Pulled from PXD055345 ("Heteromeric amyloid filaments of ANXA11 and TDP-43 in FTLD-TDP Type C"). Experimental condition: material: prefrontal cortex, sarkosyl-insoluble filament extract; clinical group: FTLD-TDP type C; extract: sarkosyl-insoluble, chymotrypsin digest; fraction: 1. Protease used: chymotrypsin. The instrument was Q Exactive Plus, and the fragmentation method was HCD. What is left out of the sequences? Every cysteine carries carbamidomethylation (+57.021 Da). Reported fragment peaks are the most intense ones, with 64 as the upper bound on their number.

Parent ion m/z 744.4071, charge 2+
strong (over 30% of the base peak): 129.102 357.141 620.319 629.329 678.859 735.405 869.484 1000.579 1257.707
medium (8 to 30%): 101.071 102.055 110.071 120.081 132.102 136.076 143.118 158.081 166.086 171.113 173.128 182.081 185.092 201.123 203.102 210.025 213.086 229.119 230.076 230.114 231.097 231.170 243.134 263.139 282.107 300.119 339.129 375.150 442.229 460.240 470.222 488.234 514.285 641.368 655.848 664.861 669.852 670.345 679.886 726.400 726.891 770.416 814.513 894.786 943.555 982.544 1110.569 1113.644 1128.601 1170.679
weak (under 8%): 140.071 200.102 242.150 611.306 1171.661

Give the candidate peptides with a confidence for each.
ETSGIGEARVKEVL
How sure: 99%

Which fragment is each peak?
y1+ (132.102), y2+ (231.170), y7+ (814.513), y8+ (943.555), y9+ (1000.579), y11+ (1170.679), y12+ (1257.707), y13++ (679.886), b2+ (231.097), b4+ (375.150), b5+ (488.234), b11+ (1128.601), b12++ (629.329), b13++ (678.859), b2-H2O+ (213.086), b3-H2O+ (300.119), b4-H2O+ (357.141), b5-H2O+ (470.222), b12-H2O++ (620.319), b13-H2O++ (669.852), b13-NH3++ (670.345), a1+ (102.055), a2+ (203.102), a5+ (460.240), p-H2O++ (735.405), int(GI-CO) (143.118), int(GI) (171.113), int(EV-CO) (201.123), int(EV) (229.119)

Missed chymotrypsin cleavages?
There are none.

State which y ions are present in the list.
y1, y2, y7, y8, y9, y11, y12 and y13.

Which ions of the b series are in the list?
b2, b4, b5, b11, b12 and b13.

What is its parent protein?
Syntaxin-binding protein 1 (STXBP1, P61764), residues 267 to 280.